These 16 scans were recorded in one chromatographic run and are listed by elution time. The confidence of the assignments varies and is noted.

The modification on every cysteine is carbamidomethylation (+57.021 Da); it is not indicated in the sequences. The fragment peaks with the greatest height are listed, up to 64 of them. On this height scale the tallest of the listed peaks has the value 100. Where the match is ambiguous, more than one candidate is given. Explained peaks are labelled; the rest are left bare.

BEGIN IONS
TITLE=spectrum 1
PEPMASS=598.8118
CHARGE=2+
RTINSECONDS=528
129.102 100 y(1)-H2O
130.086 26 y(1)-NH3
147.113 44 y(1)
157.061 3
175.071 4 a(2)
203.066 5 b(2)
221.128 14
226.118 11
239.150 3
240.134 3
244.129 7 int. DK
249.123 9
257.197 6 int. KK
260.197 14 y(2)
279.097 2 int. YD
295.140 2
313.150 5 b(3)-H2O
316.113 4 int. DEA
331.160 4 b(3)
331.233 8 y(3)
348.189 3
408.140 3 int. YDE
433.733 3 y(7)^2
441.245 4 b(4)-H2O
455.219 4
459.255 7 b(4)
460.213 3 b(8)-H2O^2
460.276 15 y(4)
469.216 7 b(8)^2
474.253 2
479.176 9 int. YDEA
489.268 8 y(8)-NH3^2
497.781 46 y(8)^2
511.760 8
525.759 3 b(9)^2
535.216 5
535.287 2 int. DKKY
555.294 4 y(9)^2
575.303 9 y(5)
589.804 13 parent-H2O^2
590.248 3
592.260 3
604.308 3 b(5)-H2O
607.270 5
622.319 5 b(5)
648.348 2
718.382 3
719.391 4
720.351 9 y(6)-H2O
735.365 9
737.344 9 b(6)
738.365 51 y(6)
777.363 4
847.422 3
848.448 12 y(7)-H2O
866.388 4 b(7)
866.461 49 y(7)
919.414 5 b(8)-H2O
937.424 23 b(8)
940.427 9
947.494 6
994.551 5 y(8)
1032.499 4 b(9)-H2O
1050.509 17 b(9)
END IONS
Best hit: SDKKYDEAIK
Certainty: 0.99
Molecular formula: C52H85N13O19
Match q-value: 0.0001
Residues the ladder does not order: none

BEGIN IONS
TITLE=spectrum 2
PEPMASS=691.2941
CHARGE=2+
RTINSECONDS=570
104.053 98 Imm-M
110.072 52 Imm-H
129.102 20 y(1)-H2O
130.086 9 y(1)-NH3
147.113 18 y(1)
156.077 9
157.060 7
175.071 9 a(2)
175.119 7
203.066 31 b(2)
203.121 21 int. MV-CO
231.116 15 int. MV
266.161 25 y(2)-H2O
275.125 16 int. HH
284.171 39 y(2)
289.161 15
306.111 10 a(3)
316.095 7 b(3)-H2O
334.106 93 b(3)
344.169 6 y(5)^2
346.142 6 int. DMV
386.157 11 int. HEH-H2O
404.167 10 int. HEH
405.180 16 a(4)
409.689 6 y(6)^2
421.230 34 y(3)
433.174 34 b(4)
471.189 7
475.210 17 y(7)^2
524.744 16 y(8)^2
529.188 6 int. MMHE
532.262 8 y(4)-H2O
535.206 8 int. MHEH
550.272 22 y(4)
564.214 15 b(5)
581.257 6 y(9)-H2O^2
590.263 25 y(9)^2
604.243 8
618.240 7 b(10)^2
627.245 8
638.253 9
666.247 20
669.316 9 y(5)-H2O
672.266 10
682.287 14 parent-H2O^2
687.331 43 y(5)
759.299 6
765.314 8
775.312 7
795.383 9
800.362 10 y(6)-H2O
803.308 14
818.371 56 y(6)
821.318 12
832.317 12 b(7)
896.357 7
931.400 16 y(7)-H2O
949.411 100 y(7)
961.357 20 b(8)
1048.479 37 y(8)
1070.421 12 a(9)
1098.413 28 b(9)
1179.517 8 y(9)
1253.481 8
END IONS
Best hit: SDMVMMHEHHK
Certainty: 0.99
Molecular formula: C56H88N18O17S3
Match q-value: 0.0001
Residues the ladder does not order: S1-D2

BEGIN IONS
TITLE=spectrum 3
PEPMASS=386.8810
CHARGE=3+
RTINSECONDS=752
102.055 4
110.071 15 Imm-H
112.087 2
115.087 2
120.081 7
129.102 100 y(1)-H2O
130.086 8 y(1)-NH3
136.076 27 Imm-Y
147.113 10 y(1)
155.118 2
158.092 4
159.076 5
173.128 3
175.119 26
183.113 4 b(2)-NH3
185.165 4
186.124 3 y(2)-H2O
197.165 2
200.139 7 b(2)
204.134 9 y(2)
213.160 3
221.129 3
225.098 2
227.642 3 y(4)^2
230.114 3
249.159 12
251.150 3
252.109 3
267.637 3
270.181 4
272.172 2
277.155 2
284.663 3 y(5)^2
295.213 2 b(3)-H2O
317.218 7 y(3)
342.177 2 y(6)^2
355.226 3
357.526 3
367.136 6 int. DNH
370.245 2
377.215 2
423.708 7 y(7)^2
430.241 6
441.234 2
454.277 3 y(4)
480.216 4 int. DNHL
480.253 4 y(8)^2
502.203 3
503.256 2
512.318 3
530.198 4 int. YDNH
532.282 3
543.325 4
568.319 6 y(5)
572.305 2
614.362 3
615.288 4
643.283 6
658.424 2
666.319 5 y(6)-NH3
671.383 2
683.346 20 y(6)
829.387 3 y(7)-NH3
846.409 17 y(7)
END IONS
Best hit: AKLYDNHLGK
Certainty: 0.99
Molecular formula: C52H83N15O15
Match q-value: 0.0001
Residues the ladder does not order: A1-K2

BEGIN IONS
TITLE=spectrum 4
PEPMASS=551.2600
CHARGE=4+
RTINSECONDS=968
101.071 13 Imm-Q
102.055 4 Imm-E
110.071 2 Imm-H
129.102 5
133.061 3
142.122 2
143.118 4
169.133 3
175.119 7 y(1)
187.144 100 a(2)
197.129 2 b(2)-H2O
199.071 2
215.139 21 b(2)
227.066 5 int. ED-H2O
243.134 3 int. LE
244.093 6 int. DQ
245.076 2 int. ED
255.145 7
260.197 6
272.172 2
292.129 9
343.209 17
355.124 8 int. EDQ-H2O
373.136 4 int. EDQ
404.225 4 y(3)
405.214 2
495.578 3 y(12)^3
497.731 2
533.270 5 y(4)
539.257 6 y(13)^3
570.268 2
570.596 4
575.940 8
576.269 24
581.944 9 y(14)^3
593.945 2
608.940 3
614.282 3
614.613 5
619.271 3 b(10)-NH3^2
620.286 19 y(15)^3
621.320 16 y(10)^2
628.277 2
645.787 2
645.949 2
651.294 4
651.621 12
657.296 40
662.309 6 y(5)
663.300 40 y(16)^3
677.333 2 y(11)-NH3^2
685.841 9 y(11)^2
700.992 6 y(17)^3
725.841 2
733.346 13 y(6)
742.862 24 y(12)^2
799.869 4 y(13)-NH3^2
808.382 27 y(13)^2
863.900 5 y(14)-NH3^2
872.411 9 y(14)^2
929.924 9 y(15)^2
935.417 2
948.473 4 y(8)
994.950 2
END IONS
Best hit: TLEDQMNEHRSKAEETQR
Certainty: 0.99
Molecular formula: C87H144N30O35S
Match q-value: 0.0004
Residues the ladder does not order: H9-R10, S11-K12, T16-Q17

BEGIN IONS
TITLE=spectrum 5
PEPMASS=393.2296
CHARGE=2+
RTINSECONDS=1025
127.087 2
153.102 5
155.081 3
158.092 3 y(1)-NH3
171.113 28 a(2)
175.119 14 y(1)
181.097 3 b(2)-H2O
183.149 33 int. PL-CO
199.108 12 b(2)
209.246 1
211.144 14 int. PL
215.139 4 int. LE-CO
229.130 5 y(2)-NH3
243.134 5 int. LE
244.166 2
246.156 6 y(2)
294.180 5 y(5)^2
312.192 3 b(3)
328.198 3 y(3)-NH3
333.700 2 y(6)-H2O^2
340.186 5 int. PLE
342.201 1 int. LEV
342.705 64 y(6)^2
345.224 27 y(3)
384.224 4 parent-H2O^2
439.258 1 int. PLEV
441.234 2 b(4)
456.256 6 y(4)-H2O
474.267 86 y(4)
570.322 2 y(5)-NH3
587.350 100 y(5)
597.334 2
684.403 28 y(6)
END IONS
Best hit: TPLEVAR
Certainty: 0.99
Molecular formula: C34H60N10O11
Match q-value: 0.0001
Residues the ladder does not order: none

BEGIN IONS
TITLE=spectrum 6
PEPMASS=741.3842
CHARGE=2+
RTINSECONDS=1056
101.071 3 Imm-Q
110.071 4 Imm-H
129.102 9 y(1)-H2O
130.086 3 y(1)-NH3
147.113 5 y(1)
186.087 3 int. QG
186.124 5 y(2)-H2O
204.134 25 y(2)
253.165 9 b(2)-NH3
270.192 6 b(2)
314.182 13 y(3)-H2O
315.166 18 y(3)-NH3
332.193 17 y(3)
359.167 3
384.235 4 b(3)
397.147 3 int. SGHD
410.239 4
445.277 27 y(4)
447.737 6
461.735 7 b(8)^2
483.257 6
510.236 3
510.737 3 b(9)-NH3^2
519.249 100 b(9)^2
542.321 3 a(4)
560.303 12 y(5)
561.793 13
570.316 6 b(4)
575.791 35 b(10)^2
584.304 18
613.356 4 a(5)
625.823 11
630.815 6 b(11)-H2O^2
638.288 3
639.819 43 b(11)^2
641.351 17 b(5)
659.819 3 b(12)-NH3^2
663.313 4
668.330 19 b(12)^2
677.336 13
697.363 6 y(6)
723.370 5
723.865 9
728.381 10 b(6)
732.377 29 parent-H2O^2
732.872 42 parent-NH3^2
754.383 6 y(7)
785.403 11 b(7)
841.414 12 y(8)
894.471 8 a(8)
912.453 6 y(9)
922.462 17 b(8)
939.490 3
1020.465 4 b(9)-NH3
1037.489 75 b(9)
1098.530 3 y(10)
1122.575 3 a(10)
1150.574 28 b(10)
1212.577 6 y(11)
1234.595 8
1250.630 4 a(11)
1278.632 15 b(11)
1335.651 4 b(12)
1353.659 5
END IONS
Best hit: LRNWASGHDLQGK
Certainty: 0.99
Molecular formula: C64H100N22O19
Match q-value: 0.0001
Residues the ladder does not order: L1-R2

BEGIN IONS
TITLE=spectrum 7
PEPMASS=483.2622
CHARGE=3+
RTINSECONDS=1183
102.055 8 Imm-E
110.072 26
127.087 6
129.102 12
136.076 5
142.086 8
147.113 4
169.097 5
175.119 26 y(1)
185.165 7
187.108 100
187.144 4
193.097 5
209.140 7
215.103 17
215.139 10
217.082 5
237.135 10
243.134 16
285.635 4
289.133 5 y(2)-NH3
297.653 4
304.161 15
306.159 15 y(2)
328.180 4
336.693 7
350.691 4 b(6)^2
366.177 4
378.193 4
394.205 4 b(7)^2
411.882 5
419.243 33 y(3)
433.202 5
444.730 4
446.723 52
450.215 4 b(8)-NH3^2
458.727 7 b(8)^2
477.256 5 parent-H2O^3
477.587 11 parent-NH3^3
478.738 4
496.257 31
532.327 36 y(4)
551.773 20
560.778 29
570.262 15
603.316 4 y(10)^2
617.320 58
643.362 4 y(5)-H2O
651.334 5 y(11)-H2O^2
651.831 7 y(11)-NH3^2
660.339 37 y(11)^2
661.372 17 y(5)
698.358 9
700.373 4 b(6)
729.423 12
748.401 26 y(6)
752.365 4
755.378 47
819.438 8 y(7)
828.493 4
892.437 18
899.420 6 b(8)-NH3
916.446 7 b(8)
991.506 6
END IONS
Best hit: KNRETASELLMR
Certainty: 0.99
Molecular formula: C59H106N20O20S
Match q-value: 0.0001
Residues the ladder does not order: R3-T5

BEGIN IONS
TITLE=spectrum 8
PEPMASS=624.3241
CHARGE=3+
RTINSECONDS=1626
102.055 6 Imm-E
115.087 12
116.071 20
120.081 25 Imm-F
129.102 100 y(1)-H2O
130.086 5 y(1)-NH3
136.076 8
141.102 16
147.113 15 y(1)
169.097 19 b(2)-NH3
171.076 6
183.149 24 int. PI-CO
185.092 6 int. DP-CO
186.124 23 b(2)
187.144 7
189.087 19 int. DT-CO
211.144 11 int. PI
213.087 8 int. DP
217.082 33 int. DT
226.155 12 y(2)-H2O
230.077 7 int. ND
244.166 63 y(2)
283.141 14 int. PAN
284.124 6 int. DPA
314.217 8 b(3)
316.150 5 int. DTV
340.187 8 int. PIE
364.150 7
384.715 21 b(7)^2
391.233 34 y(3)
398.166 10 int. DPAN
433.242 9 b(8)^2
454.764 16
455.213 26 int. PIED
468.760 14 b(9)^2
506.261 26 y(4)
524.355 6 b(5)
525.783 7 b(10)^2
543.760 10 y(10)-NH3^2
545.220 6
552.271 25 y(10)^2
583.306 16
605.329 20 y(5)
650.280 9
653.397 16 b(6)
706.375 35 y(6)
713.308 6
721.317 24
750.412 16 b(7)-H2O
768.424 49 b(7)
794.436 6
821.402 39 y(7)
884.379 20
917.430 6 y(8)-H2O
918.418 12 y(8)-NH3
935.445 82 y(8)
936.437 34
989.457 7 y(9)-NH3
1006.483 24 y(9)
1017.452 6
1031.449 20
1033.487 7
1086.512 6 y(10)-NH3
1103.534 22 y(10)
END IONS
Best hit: GKKPIEDPANDTVDFPK
Certainty: 0.99
Molecular formula: C83H131N21O28
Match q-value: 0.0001
Residues the ladder does not order: G1-K2, P4-I5

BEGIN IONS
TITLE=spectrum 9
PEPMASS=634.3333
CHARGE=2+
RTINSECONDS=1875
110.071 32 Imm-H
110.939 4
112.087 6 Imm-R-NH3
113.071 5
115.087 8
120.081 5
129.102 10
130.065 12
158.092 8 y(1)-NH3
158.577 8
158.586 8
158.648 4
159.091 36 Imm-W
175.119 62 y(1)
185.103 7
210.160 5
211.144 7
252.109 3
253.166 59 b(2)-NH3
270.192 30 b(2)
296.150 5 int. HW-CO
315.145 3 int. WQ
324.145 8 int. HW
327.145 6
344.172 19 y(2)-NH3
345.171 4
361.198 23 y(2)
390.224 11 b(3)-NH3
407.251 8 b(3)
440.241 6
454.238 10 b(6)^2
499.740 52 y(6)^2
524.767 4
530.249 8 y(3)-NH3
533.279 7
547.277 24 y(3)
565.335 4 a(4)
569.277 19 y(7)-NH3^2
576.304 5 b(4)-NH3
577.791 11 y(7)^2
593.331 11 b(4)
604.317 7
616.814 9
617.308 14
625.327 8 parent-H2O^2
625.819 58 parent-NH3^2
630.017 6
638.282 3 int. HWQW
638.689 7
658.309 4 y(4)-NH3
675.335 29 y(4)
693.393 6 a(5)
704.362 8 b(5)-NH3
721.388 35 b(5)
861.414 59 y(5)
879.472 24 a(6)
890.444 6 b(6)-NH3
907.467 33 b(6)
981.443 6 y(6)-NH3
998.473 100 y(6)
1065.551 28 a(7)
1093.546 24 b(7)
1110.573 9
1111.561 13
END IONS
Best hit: LRHWQWWR
Certainty: 0.99
Molecular formula: C62H82N20O10
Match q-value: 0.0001
Residues the ladder does not order: none

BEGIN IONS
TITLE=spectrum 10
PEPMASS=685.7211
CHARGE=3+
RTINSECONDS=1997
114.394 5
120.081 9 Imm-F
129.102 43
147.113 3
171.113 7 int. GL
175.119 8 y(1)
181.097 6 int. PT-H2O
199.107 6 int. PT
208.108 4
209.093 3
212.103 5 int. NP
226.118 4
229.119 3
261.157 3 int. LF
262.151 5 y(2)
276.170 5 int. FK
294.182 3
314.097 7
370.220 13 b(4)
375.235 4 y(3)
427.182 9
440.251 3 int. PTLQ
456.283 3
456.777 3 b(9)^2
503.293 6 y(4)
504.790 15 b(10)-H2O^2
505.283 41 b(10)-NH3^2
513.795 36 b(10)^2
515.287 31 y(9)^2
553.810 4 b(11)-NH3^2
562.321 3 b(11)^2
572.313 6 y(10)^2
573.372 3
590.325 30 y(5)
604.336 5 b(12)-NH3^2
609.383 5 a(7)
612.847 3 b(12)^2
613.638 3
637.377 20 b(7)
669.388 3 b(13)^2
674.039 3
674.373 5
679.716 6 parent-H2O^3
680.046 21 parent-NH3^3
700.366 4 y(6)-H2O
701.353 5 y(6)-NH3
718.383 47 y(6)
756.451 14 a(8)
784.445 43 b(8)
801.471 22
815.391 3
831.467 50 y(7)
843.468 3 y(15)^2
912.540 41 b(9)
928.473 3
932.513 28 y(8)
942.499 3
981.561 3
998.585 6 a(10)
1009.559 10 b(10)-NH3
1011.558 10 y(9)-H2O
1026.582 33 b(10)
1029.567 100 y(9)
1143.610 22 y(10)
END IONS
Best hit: GGVRPGLFKNPTLQSQLSR
Certainty: 0.99
Molecular formula: C90H151N29O26
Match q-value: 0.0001
Residues the ladder does not order: G1-R4, P5-L7

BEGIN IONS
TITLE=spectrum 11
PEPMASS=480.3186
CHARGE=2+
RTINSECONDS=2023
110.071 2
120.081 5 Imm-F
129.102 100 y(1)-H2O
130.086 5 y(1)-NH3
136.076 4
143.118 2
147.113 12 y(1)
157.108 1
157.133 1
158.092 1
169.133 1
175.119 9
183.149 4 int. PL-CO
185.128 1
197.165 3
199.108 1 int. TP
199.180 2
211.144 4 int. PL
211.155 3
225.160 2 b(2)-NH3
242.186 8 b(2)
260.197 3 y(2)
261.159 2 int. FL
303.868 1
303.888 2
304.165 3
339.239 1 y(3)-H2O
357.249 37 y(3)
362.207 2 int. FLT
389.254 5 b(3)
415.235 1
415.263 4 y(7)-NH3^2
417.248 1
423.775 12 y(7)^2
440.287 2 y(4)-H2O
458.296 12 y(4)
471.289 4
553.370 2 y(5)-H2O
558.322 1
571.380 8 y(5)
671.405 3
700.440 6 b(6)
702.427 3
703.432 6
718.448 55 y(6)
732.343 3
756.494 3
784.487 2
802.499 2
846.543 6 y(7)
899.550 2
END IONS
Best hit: LKFLTPLK
Certainty: 0.50
Lower-ranked matches: IKFLTPLK, 0.50

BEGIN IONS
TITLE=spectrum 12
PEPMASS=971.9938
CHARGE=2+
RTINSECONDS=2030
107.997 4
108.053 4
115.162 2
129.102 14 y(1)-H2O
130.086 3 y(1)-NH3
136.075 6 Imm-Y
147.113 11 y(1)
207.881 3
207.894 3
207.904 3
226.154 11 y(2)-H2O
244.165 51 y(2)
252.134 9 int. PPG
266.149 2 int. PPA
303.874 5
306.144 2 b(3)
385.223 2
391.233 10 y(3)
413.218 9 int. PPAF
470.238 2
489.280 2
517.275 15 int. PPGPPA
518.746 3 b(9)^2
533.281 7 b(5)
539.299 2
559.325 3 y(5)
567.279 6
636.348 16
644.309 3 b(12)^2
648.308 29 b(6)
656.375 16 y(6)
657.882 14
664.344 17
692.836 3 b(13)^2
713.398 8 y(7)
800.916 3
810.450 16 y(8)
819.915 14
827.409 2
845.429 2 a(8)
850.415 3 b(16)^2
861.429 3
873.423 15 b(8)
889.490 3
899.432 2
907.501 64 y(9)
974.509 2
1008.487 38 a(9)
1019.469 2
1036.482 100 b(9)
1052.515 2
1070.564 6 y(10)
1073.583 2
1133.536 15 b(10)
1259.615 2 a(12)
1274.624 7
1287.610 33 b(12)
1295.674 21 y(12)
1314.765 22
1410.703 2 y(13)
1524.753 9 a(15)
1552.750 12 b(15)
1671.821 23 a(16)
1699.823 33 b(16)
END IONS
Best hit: AAYARDPQYPPGPPAFPK
Certainty: 0.99
Molecular formula: C92H131N23O24
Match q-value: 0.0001
Residues the ladder does not order: A1-Y3, A4-R5, P7-Q8, P14-A15

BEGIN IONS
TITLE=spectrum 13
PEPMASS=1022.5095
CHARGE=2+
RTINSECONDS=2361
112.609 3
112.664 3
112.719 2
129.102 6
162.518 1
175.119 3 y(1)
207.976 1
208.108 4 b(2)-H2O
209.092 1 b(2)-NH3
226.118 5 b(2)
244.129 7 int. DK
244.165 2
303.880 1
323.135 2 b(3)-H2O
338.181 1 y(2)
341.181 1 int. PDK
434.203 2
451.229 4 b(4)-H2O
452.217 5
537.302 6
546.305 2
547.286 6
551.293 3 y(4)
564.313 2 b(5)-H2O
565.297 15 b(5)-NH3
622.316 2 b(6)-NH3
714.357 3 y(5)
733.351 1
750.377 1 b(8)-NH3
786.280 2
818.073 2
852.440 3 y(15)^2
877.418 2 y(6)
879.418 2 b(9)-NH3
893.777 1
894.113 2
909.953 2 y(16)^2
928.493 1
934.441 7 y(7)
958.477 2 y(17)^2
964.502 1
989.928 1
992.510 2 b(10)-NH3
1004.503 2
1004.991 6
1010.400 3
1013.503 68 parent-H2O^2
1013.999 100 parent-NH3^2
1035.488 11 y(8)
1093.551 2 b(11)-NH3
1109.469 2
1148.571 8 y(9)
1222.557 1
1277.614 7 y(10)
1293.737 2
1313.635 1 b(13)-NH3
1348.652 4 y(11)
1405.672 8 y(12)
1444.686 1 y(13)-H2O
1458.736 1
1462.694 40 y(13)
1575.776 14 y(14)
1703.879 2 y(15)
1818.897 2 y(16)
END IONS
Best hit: QPDKIGGAEITGYYVNYR
Certainty: 0.99
Molecular formula: C92H138N24O29
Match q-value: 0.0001
Residues the ladder does not order: V15-N16

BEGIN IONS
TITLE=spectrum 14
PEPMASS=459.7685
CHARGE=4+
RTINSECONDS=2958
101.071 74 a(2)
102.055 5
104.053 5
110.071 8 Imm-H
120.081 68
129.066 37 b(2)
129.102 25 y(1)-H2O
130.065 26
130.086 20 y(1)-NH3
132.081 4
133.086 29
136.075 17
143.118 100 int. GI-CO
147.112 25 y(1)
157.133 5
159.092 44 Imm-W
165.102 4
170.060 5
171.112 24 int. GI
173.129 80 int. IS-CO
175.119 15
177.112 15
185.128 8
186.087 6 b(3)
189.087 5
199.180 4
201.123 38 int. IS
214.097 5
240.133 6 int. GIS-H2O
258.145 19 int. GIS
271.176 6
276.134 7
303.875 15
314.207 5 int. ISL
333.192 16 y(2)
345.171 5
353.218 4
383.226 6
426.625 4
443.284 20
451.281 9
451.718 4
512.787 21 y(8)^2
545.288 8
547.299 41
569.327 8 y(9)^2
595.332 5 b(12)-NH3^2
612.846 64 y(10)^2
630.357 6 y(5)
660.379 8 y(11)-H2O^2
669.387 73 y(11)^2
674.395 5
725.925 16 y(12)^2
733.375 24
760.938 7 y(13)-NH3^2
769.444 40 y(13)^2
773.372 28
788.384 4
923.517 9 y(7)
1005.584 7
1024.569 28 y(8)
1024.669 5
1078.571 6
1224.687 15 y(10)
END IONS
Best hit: GAGISLLSITHRPSLWK
Certainty: 0.99
Molecular formula: C84H138N24O22
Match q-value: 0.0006
Residues the ladder does not order: G1-A2, H11-R12, P13-L15

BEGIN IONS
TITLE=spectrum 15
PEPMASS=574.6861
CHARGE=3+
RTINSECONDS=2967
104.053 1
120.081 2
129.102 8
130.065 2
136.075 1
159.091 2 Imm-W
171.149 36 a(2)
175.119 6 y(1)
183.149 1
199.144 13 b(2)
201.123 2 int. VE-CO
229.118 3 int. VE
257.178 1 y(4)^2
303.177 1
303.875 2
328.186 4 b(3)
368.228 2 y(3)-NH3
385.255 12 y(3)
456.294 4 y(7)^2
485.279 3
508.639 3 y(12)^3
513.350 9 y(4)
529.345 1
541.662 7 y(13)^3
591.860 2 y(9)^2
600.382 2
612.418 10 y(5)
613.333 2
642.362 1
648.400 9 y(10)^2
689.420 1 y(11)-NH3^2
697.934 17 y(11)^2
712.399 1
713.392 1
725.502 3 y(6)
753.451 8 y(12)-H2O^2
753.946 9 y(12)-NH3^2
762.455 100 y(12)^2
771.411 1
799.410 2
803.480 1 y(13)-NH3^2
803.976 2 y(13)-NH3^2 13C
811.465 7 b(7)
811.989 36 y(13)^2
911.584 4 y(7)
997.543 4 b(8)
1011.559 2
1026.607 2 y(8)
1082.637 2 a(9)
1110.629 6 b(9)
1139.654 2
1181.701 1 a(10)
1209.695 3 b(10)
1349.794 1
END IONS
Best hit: VVEVIRDWLVKPIR
Certainty: 0.99
Molecular formula: C81H136N22O19
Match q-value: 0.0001
Residues the ladder does not order: P12-I13

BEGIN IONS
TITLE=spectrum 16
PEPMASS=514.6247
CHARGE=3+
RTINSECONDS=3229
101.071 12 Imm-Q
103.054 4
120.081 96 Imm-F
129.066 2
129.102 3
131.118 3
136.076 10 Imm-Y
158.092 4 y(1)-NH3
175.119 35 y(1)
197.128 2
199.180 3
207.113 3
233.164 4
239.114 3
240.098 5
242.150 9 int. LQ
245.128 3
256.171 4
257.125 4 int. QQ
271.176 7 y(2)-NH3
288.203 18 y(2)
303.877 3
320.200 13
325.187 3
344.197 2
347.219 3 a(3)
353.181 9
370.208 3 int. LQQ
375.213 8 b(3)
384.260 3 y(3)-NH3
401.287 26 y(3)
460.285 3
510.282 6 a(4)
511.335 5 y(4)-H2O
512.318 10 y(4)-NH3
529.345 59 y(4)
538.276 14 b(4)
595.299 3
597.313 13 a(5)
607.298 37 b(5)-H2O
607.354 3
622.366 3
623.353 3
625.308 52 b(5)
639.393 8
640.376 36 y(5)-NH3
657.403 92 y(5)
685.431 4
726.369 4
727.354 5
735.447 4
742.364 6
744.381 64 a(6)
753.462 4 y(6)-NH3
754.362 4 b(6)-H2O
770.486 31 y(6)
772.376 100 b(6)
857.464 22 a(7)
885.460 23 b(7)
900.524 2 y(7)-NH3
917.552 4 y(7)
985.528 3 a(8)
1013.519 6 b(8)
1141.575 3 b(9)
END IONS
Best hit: RFAYSFLQQLIR
Certainty: 0.99
Molecular formula: C73H112N20O17
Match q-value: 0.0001
Residues the ladder does not order: R1-A3

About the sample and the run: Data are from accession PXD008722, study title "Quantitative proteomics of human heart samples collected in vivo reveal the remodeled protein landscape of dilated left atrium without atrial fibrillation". Species sampled: Homo sapiens. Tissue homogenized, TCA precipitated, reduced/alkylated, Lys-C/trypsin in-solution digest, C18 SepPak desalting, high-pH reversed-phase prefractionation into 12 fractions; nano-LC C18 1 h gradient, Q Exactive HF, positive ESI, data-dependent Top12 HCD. The sample: material: right atrium biopsy; clinical group: mitral valve regurgitation; fraction: 7. The digesting enzyme was trypsin. Acquired with HCD fragmentation.